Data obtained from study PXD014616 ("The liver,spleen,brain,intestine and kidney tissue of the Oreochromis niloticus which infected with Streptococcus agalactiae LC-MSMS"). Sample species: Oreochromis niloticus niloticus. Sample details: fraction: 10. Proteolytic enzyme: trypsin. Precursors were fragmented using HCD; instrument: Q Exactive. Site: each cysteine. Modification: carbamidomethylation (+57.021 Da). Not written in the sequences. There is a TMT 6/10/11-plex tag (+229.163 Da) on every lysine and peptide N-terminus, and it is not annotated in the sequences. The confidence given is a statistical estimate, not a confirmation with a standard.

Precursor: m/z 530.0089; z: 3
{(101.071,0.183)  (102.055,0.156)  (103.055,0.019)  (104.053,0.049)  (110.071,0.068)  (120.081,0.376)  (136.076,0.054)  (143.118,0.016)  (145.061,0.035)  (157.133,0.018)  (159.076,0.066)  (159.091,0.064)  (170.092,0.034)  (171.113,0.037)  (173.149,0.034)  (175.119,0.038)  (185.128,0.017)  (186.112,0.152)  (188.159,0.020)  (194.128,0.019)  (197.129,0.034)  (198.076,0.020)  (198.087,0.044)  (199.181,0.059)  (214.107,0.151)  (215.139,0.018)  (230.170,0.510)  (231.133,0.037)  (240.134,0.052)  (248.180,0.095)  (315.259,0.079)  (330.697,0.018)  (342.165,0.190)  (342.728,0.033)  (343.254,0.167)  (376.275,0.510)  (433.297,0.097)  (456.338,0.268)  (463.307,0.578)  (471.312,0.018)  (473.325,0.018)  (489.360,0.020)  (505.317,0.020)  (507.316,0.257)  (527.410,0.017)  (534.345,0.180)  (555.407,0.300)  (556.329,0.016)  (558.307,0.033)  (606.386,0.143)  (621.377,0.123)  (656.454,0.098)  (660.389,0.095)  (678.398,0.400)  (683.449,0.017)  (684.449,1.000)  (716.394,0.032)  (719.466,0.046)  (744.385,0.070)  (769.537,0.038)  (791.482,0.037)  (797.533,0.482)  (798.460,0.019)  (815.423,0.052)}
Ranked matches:
1. LLVELLGSASK [almost certain, 99%]
Calculated mass: 1587.0013 Da
Explained intensity: 66%
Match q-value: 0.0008
Organism: Oreochromis niloticus
Neutral mass: 1587.005 Da
Order taken from the database: none
Labelled peaks: 102.06 (imm E); 143.12 (internal LG-CO); 145.06 (internal GS); 159.08 (internal SA); 171.11 (internal LG); 230.17 (tag ion); 315.26 (a(1)+); 330.70 (y(5)-H2O++); 343.25 (b(1)+); 376.28 (y(1)+); 456.34 (b(2)+); 463.31 (y(2)+); 527.41 (a(3)+); 534.35 (y(3)+); 555.41 (b(3)+); 621.38 (y(4)+); 656.45 (a(4)+); 660.39 (y(5)-H2O+); 678.40 (y(5)+); 684.45 (b(4)+); 769.54 (a(5)+); 791.48 (y(6)+); 797.53 (b(5)+)